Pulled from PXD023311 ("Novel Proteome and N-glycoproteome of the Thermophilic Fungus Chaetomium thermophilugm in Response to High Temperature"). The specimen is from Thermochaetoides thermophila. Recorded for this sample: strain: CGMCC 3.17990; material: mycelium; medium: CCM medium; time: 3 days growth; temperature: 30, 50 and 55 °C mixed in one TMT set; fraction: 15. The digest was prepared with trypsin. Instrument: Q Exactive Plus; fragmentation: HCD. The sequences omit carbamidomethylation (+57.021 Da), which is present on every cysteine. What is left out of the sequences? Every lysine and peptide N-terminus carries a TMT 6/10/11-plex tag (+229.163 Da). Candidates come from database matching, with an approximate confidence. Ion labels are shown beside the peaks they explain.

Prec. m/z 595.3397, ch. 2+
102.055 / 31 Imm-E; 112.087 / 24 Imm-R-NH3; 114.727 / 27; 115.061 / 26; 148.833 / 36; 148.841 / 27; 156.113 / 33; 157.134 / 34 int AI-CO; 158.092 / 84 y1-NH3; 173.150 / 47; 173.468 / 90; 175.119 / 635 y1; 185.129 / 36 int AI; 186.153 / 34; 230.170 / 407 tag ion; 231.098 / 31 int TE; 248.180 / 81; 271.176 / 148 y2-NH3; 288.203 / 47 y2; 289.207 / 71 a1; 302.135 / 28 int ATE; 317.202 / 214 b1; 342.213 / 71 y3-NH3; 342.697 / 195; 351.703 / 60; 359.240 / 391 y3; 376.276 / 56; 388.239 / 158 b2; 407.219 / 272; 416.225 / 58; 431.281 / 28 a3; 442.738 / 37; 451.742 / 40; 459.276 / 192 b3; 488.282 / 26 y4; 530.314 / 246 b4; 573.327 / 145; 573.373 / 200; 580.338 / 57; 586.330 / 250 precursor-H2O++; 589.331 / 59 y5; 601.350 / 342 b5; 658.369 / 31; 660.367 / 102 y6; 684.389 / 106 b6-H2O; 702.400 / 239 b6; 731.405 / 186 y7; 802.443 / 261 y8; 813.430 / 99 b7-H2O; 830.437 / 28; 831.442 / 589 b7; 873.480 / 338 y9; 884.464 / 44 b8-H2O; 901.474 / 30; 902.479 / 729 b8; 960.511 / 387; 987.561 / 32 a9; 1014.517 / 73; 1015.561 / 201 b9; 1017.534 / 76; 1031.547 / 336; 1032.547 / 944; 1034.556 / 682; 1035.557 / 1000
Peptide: SAAAATEAIR
Reliability: 99%
Modifications: only the fixed ones | Theoretical neutral mass: 1188.6665 Da | Bond coverage: 9 of 9 | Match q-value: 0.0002 | Organism: Chaetomium thermophilum | Neutral mass: 1188.665 Da | Residues the ladder does not order: none